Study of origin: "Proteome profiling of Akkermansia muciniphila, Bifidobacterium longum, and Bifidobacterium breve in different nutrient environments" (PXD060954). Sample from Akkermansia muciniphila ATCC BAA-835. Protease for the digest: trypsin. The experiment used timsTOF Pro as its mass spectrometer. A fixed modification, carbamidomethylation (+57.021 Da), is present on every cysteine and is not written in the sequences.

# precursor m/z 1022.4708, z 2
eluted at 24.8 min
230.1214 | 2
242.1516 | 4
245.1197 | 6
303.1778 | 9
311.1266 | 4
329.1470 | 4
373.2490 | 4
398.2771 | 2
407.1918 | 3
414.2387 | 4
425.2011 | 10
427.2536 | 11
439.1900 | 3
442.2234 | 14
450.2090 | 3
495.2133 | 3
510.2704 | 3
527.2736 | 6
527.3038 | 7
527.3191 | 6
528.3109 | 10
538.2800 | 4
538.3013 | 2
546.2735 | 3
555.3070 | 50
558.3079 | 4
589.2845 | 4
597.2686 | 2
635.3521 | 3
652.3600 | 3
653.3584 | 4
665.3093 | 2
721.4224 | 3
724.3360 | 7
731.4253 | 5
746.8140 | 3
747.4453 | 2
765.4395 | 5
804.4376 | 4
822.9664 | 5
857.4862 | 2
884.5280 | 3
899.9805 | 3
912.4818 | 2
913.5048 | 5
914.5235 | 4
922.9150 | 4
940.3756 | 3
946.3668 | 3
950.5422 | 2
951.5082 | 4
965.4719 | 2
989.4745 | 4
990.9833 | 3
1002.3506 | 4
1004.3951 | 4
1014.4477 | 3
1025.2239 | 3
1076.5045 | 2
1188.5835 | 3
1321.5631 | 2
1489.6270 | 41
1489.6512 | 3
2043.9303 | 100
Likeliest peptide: QAELLPIFM(+15.99)GMMTDM(+15.99)QR
Confidence in the match: 0.55
Lower-ranked matches: QAELLPIFMGM(+15.99)MTDM(+15.99)QR (confidence 0.20); QAELLPIFMGMM(+15.99)TDM(+15.99)QR (confidence 0.15)
Localization is not certain.
Precursor neutral mass: 2042.927 Da
Fragment assignments (best match): y2 = 303.1778, b3-H2O = 311.1266, b3 = 329.1470, b4-NH3 = 425.2011, int AELL = 427.2536, b4 = 442.2234, y3 = 450.2090, b5-NH3 = 538.2800, b5 = 555.3070, b6 = 652.3600, b7-H2O = 747.4453, b7 = 765.4395, y15++ = 922.9150, y12 = 1489.6270